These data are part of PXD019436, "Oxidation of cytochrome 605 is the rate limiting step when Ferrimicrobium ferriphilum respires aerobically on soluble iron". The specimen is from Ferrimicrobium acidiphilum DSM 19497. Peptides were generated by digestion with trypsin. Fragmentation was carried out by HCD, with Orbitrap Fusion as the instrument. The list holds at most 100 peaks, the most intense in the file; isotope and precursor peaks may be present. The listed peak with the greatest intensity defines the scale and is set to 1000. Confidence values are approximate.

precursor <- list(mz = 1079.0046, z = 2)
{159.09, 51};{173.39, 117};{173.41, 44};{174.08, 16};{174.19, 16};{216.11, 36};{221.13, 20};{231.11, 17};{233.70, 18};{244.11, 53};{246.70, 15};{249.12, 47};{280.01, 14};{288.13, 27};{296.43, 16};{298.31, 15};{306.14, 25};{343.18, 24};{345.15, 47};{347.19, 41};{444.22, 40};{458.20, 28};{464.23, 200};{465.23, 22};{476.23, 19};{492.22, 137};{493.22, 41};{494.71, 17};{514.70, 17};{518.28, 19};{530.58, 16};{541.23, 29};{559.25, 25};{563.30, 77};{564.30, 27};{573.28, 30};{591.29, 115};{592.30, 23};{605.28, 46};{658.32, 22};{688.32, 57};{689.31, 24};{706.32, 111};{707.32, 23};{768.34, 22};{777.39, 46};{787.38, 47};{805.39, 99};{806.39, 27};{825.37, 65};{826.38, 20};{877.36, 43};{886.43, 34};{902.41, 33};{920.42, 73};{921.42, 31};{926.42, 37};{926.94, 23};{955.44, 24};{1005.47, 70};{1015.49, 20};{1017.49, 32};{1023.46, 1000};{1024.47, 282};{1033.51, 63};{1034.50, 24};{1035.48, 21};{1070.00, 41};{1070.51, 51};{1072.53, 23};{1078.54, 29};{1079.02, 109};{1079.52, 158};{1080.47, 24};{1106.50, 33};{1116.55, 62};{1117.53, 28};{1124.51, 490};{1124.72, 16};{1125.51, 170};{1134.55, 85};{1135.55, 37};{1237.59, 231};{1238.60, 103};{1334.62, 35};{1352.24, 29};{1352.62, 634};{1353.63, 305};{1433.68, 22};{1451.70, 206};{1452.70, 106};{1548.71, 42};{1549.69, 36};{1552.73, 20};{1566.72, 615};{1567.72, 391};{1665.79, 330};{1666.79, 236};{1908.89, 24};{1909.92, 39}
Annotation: 1023.46: y9+ | 1352.62: y12+ | 1566.72: y14+ | 1124.51: y10+ | 1567.72: y14+ M+1 | 1665.79: y15+ | 1353.63: y12+ M+1 | 1024.47: y9+ M+1 | 1666.79: y15+ M+1 | 1237.59: y11+ | 1451.70: y13+ | 464.23: a4+ | 1125.51: y10+ M+1 | 492.22: b4+ | 591.29: b5+ | 706.32: b6+ | 1452.70: y13+ M+1 | 1238.60: y11+ M+1 | 805.39: b7+ | 1134.55: b10+ | 563.30: a5+ | 920.42: b8+ | 1005.47: y18++ | 825.37: y7+ | 1033.51: b9+ | 1116.55: b10-H2O+ | 688.32: b6-H2O+ | 244.11: int. GW | 1070.51: precursor-H2O++ M+1 | 159.09: immonium W | 787.38: b7-H2O+ | 249.12: b2+ | 345.15: int. TGW | 777.39: a7+ | 605.28: y5+ | 1548.71: y14-H2O+ | 1070.00: precursor-H2O++ | 347.19: y3+ | 493.22: b4+ M+1 | 444.22: int. TGWV | 1135.55: b10+ M+1 | 926.42: y8+ | 1334.62: y12-H2O+ | 902.41: b8-H2O+ | 1106.50: y10-H2O+ | 921.42: b8+ M+1 | 573.28: b5-H2O+ | 458.20: int. GWVD | 288.13: b3-H2O+ | 564.30: a5+ M+1 | 806.39: b7+ M+1 | 306.14: b3+ | 1034.50: b9+ M+1 | 1908.89: y17+ | 343.18: int. GWV | 707.32: b6+ M+1 | 592.30: b5+ M+1 | 1433.68: y13-H2O+ | 465.23: a4+ M+1 | 768.34: y6+ | 1015.49: b9-H2O+ | 1552.73: b14+ | 221.13: a2+ | 476.23: y4+ | 231.11: b2-H2O+
Sequences that fit:
1. FTGWVDVDLTPTGYEEAEK, 0.99
Molecular formula: C98H141N21O34; Theoretical neutral mass: 2155.9950 Da; Error: -0.2 ppm; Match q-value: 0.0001; Species: Ferrimicrobium acidiphilum; Residues the ladder does not order: A17-K19